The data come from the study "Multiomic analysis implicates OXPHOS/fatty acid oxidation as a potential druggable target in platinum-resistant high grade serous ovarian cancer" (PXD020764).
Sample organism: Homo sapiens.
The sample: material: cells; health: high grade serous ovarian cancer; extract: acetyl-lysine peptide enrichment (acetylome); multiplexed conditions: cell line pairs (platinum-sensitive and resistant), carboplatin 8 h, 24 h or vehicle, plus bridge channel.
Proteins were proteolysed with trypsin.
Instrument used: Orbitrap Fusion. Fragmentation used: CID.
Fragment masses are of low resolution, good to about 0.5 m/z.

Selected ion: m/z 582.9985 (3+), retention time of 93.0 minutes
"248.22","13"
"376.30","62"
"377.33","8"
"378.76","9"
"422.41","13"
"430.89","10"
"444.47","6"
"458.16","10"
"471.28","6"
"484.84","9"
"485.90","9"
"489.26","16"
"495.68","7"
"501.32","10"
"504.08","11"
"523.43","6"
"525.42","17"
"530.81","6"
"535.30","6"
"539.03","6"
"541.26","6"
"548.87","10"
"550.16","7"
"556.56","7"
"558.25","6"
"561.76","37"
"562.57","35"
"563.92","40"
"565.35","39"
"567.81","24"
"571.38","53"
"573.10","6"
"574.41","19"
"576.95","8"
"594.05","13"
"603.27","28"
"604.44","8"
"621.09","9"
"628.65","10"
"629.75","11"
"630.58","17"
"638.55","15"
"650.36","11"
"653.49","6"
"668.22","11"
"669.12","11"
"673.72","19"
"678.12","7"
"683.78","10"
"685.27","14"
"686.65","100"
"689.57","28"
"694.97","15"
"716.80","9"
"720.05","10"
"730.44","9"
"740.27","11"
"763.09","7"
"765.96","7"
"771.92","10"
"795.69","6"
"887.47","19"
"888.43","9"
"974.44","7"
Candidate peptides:
* (tmt)-FYEAFSK(ac)NLK(tmt): 99%
Formula: C78[13C]8H129N15[15N]2O21
Calculated monoisotopic mass: 1745.9758 Da
Matched intensity: 36%
Cleavages seen: 6 of 9
From protein: Heat shock protein HSP 90-beta (HSP90AB1, P08238)
Residues: 429-438
Species: Homo sapiens
Order not shown by the fragments: F1-A4
Peaks accounted for:
y1 376.30
y1 13C 377.33
y5(2+) 430.89
b5(2+) 444.47
y2-18 471.28
y2 489.26
y6(2+) 504.08
y7-18(2+) 530.81
b7-18(2+) 563.92
y3 603.27
b8(2+) 629.75
b9(2+) 686.65
b4 740.27
b5 887.47
b5 13C 888.43
b6 974.44